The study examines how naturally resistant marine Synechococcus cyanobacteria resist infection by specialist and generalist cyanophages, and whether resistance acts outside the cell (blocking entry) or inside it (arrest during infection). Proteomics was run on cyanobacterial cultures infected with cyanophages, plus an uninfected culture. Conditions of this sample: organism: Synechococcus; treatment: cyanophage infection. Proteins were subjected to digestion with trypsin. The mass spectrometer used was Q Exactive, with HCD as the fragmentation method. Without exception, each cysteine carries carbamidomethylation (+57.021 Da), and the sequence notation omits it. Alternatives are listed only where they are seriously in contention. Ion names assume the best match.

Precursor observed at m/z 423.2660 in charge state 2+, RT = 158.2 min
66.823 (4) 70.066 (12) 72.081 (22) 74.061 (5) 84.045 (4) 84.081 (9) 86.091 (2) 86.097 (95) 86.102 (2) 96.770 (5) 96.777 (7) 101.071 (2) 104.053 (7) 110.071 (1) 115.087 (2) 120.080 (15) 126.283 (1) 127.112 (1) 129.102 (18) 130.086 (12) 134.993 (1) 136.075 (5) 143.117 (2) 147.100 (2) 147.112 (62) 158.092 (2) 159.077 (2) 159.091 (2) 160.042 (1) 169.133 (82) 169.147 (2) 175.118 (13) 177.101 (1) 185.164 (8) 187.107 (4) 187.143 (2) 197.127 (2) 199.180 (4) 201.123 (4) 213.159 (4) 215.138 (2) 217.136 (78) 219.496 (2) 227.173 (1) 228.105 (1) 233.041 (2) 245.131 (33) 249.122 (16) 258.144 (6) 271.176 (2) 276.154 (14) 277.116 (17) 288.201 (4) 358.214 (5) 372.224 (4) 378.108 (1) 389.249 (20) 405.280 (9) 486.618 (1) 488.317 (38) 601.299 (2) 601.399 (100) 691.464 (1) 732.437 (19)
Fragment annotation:
175.12	y1 +R
288.20	y2 +L
389.25	y3 +T
488.32	y4 +V
601.40	y5 +L
732.44	y6 +M
245.13	b2 +LM
358.21	b3 +L
158.09	y1-NH3
271.18	y2-NH3
372.22	y3-NH3
217.14	a2
185.16	LV-CO internal
187.14	TL-CO internal
197.13	TL-H2O internal
201.12	VT internal
213.16	LV internal
215.14	TL internal
72.08	immonium V
74.06	immonium T
86.10	immonium L/I
104.05	immonium M
Best match: LMLVTLR - firm
PTMs: none | Molecular formula: C38H72N10O9S | Theoretical neutral mass: 844.5204 Da | Precursor mass error: -3.5 ppm | Matched intensity: 58% | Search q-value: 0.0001 | Observed mass: 844.517 Da